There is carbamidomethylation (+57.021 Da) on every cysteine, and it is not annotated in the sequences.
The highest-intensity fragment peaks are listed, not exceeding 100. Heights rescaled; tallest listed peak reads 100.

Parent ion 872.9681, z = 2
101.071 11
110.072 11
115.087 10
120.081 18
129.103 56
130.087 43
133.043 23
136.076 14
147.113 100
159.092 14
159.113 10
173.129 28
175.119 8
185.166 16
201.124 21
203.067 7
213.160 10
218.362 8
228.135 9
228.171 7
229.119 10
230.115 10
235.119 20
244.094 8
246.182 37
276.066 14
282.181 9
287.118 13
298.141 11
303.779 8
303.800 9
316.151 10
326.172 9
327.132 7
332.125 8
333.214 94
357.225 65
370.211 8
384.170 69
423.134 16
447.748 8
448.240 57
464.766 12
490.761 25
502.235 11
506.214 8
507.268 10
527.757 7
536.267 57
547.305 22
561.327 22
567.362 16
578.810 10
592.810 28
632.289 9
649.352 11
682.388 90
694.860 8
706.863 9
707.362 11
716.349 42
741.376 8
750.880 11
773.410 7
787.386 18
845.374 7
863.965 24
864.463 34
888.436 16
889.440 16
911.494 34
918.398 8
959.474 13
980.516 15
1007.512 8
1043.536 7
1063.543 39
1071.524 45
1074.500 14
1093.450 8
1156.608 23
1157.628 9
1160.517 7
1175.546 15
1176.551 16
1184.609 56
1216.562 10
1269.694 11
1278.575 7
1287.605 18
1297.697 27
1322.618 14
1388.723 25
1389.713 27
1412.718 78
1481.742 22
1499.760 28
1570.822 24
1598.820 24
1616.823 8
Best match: SIRPLDTQCIIDSVK, confident, 99%
Modified residues: only the fixed ones | Molecular formula: C74H129N21O25S | Calculated mass: 1743.9189 Da | Intensity explained: 65% | Backbone bonds with an ion: 11 of 14
Fragment ions:
  147.113 y1
  333.214 y3
  682.388 b6
  1412.718 b12
  357.225 b3
  536.267 b9++
  448.240 y4
  1184.609 b10
  129.103 y1-H2O
  1071.524 b9
  130.087 y1-NH3
  1063.543 y9
  246.182 y2
  864.463 p-H2O++ 13C
  911.494 b8
  1499.760 b13
  173.129 a2
  592.810 b10++
  1297.697 b11
  1388.723 y12
  1570.822 a14
  1598.820 b14
  863.965 p-H2O++
  1156.608 a10
  133.043 imm(C(cam))
  1481.742 b13-H2O
  561.327 y5
  201.124 b2
  567.362 b5
  707.362 b12++ 13C
  1269.694 a11
  649.352 b11++
  298.141 internal IDS-H2O
  101.071 imm(Q)
  502.235 internal CIID
  229.119 internal LD
  316.151 internal IDS
  230.115 internal TQ
  706.863 b12++
  326.172 internal PLD
  741.376 b13-H2O++
  694.860 y12++
  203.067 internal DS
  527.757 b9-NH3++
  1043.536 a9
  228.171 y2-H2O

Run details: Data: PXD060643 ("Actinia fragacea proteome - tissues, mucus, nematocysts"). The sample derives from Actinia fragacea. Conditions of this sample: extract: SDT buffer protein extract, trypsin digest. Enzyme: trypsin. MS instrument: Q Exactive HF | fragmentation: HCD.